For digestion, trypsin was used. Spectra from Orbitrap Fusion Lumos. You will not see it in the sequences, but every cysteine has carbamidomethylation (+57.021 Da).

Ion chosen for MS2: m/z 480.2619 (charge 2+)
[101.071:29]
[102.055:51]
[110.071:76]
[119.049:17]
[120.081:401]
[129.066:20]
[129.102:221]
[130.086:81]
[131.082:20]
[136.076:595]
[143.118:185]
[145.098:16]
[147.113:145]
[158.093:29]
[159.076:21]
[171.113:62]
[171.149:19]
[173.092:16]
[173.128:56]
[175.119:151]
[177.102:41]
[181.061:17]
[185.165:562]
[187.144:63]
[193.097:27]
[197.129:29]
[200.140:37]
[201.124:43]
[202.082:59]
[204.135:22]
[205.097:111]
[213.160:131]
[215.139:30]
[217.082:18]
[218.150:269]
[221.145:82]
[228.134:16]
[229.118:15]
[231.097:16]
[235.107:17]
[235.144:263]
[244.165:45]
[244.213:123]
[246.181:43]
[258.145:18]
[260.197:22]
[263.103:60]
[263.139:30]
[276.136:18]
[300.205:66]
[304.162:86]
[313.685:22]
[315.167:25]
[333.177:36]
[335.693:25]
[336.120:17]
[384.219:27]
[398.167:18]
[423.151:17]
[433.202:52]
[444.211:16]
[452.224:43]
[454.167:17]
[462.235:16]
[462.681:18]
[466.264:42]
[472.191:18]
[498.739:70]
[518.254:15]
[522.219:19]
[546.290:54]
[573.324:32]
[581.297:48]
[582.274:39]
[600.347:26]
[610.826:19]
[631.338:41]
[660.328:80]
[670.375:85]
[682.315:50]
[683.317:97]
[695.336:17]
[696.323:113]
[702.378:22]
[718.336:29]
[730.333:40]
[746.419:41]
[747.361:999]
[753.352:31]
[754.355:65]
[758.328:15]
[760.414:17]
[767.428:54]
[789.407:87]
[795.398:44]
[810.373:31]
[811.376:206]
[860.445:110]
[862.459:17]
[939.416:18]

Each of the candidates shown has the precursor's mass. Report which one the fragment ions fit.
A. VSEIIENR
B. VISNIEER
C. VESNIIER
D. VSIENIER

Candidate B.

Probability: 99%
Labelled peaks: 102.055 -> Imm-E | 158.093 -> y1-17 | 175.119 -> y1 | 185.165 -> a2 | 213.160 -> b2 | 304.162 -> y2 | 315.167 -> internal ISN | 433.202 -> y3 | 444.211 -> internal SNIE | 546.290 -> y4 | 660.328 -> y5 | 730.333 -> y6-17 | 747.361 -> y6 | 860.445 -> y7